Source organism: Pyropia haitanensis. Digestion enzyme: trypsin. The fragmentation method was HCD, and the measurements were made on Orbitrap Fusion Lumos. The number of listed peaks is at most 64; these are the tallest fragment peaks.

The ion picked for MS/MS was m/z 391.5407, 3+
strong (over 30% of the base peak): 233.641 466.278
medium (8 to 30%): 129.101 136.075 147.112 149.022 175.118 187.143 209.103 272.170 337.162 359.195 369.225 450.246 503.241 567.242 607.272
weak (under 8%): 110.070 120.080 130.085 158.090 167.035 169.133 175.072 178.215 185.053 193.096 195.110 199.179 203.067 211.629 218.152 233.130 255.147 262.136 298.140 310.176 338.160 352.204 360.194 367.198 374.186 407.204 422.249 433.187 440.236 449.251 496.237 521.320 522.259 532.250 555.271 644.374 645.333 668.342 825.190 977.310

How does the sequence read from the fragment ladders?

With m/z 391.5407 and charge 3+, the precursor has a neutral mass of 1171.600 Da.

y series, reading in from the C-terminus, initial value water plus a proton (19.018):
y1 147.112: +128.094 = K
y2 310.176: +163.064 = Y
y3 367.198: +57.022 = G
y4 496.237: +129.039 = E
MH+ exceeds the last y ion by 676.37, corresponding to a stretch that the mass alone does not identify

Starting from a proton (1.007), the b series reads from the N-terminus:
b2 209.103: +208.096 = a gap consistent with A + H
b3 337.162: +128.059 = Q
b4 450.246: +113.084 = L/I

Joining the ladders at b 450.246 and y 496.237: 227.13 = a gap consistent with A + R, or L/I + N, or Q + V

Result: <208.096>QL<227.13>EGYK, incomplete where a mass is shown. Leu and Ile weigh the same, so both are written L.

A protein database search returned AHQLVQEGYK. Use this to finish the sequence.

AH weighs 208.096, for the gap of 208.096.
VQ weighs 227.127, for the gap of 227.13.
Total: 1171.599 Da calculated, 1171.600 Da from the precursor.

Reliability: 0.99
Identified fragments:
* 337.162 = b3
* 136.075 = imm. Y
* 450.246 = b4
* 129.101 = y1-H2O
* 147.112 = y1
* 209.103 = b2
* 607.272 = y5-NH3
* 310.176 = y2
* 130.085 = y1-NH3
* 367.198 = y3
* 110.070 = imm. H
* 496.237 = y4
* 422.249 = a4